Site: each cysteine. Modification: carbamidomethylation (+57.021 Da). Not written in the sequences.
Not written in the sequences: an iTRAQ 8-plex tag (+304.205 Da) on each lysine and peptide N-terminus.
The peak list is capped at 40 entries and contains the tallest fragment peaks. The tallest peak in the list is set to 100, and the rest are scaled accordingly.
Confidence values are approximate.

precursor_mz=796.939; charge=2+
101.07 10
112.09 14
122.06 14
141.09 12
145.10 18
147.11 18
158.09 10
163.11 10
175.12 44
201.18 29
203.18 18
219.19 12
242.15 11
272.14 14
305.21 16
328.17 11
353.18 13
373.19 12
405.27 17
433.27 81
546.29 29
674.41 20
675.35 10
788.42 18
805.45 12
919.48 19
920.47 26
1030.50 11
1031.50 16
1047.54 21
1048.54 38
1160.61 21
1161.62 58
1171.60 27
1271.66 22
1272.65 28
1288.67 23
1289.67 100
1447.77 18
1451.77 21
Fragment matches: y1 +R (175.12); y6 (675.35); y7 +L (788.42); y8 +M (919.48); y9 +Q (1047.54); y10 +L (1160.61); b1 +Q (433.27); b3 +LQ (674.41); b4 +M (805.45); y1-NH3 (158.09); y2-NH3 (272.14); y9-NH3 (1030.50); a1 (405.27); int(LQM) (373.19); imm Q (101.07); imm R-NH3 (112.09)
Putative IDs: {"QLQMLELGSNR": "99%"}
Mods: only the fixed ones
Share of listed intensity explained: 36%
Backbone bonds with an ion: 6 of 10
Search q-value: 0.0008

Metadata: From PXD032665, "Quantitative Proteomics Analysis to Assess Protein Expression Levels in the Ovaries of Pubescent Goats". The sample analysed here came from Capra hircus. Recorded for this sample: strain: Anhui white goat; material: ovary; itraq mix: prepubertal and pubertal ovaries. Proteins were proteolysed with trypsin. Which instrument? Q Exactive HF.